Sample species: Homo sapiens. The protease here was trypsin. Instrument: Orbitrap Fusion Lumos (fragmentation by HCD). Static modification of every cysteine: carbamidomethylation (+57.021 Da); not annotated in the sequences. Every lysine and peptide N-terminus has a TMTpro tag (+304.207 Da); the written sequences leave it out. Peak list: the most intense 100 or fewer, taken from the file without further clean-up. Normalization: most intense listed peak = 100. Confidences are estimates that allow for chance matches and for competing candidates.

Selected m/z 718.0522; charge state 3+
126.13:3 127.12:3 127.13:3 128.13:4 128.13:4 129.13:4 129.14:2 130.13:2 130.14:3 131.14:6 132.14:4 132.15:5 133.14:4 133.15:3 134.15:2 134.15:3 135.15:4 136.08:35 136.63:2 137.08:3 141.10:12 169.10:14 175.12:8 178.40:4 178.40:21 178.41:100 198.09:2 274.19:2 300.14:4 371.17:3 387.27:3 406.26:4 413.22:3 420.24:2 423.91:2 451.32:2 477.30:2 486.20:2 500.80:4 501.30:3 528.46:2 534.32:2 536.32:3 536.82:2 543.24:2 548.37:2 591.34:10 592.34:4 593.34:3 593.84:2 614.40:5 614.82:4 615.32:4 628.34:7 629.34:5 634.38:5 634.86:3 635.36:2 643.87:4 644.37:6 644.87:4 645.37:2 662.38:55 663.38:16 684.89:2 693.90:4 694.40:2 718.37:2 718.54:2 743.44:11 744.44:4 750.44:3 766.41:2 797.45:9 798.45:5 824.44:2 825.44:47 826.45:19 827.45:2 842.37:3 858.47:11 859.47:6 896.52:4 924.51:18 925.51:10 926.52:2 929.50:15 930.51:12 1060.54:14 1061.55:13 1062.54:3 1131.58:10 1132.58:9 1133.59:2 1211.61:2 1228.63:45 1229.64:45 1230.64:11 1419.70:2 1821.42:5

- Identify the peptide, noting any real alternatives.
  TAGGAYVPAMADENIIVR (very high)

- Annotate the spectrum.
  175.12 is y1 | 274.19 is y2 | 387.27 is y3 | 614.40 is y5 | 743.44 is y6 | 858.47 is y7 | 929.50 is y8 | 1060.54 is y9 | 1131.58 is y10 | 1228.63 is y11 | 614.82 is y11^2 | 406.26 is b1 | 477.30 is b2 | 534.32 is b3 | 591.34 is b4 | 662.38 is b5 | 825.44 is b6 | 924.51 is b7 | 1211.61 is y11-17 | 644.37 is b5-18 | 634.38 is a5 | 797.45 is a6 | 896.52 is a7 | 141.10 is int. PA-28 | 169.10 is int. PA | 300.14 is int. PAM | 371.17 is int. PAMA | 486.20 is int. PAMAD | 136.08 is immonium Y | 126.13 is tag reporter | 127.12 is tag reporter | 127.13 is tag reporter | 128.13 is tag reporter | 128.13 is tag reporter | 129.13 is tag reporter | 129.14 is tag reporter | 130.13 is tag reporter | 130.14 is tag reporter | 131.14 is tag reporter | 132.14 is tag reporter | 132.15 is tag reporter | 133.14 is tag reporter | 133.15 is tag reporter | 134.15 is tag reporter | 134.15 is tag reporter | 135.15 is tag reporter | 137.08 is immonium Y isotope | 592.34 is b4 isotope | 615.32 is y11^2 isotope | 645.37 is b5-18 isotope | 663.38 is b5 isotope | 744.44 is y6 isotope | 798.45 is a6 isotope | 826.45 is b6 isotope | 827.45 is b6 2nd isotope | 859.47 is y7 isotope | 925.51 is b7 isotope | 926.52 is b7 2nd isotope | 930.51 is y8 isotope | 1061.55 is y9 isotope | 1062.54 is y9 2nd isotope | 1132.58 is y10 isotope | 1133.59 is y10 2nd isotope | 1229.64 is y11 isotope | 1230.64 is y11 2nd isotope

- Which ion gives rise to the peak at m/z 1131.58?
  Identity of m/z 1131.58: y10 - the last 10 residues (AMADENIIVR), charge 1+.